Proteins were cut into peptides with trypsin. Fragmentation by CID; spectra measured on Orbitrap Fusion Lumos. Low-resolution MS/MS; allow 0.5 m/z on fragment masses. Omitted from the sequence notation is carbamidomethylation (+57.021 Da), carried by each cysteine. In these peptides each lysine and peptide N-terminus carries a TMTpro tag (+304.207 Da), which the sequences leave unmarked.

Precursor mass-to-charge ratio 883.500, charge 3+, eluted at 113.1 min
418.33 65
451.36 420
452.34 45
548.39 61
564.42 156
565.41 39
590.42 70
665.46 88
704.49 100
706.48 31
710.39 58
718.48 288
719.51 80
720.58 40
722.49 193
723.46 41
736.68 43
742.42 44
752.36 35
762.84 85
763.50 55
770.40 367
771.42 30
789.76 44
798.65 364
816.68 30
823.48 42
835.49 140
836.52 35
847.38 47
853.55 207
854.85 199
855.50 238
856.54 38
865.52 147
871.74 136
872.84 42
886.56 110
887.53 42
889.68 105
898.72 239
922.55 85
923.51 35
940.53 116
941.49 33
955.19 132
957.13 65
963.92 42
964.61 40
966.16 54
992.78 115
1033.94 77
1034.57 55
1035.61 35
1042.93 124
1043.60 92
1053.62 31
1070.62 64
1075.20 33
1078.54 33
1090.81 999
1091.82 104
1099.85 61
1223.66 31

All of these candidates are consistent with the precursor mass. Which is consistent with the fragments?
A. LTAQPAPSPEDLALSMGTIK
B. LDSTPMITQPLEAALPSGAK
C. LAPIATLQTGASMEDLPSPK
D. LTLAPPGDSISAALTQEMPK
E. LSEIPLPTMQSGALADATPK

Selected: A, LTAQPAPSPEDLALSMGTIK.

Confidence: 99%
Peak labels:
| m/z | ion |
|---|---|
| 451.36 | y1 |
| 564.42 | y2 |
| 665.46 | y3 |
| 722.49 | y4 |
| 853.55 | y5 |
| 940.53 | y6 |
| 966.16 | y16 2+ |
| 418.33 | b1 |
| 590.42 | b3 |
| 718.48 | b4 |
| 886.56 | b6 |
| 1070.62 | b8 |
| 706.48 | b11 2+ |
| 762.84 | b12 2+ |
| 798.65 | b13 2+ |
| 854.85 | b14 2+ |
| 898.72 | b15 2+ |
| 992.78 | b17 2+ |
| 1042.93 | b18 2+ |
| 704.49 | y4-H2O |
| 835.49 | y5-H2O |
| 922.55 | y6-H2O |
| 889.68 | b15-H2O 2+ |
| 955.19 | b16-H2O 2+ |
| 1090.81 | b19-H2O 2+ |
| 452.34 | y1 isotope |
| 565.41 | y2 isotope |
| 719.51 | b4 isotope |
| 723.46 | y4 isotope |
| 887.53 | b6 isotope |
| 941.49 | y6 isotope |